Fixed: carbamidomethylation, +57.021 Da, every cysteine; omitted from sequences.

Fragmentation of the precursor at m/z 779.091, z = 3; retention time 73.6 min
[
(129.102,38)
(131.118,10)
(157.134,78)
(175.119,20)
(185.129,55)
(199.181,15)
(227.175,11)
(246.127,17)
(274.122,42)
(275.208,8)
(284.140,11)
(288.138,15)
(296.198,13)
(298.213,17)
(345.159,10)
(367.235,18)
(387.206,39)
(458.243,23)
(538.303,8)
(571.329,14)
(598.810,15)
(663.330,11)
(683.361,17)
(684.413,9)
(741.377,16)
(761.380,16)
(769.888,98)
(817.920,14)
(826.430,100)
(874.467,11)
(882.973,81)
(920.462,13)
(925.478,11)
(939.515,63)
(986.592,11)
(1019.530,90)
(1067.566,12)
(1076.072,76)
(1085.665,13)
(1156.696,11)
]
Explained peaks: {"y15^2+": 826.430, "y14^2+": 769.888, "y18^2+": 1019.530, "y16^2+": 882.973, "a2": 157.134, "y19^2+": 1076.072, "y17^2+": 939.515, "b2": 185.129, "internal-LC": 274.122, "internal-ILC": 387.206, "b4": 458.243, "y1": 175.119, "internal-LC-CO": 246.127, "y6": 683.361, "b3": 298.213, "y13^2+": 741.377, "y14-NH3^2+": 761.380, "y10^2+": 598.810, "internal-IL-CO": 199.181, "y15-NH3^2+": 817.920, "b5": 571.329, "y19-NH3^2+": 1067.566, "internal-IL": 227.175, "y11^2+": 663.330, "y8": 925.478, "y16-NH3^2+": 874.467, "b6": 684.413}
Best hit: AILCLLLGGVERDLENGSHIR
Match confidence: 99%
Alternative assignments: none
Monoisotopic mass: 2334.2478 Da
Matched intensity: 84%
Bond coverage: 12 of 20
Protein match: DNA replication licensing factor MCM3 (MCM3, P25205)
Position in protein: 316-336
Protein's organism: Homo sapiens
Neutral mass: 2334.251 Da
Order not shown by the fragments: A1-I2, G9-V10, R12-D13, L14-E15, N16-I20

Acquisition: The sample comes from Homo sapiens. Sample details: clinical group: histologically normal; time: fetal; material: ovary; extract: basic reversed-phase peptide fractionation; method: basic reversed-phase fractionation, LTQ Orbitrap Elite; fraction: 03. The protease used was trypsin. Peptide fragmentation: HCD.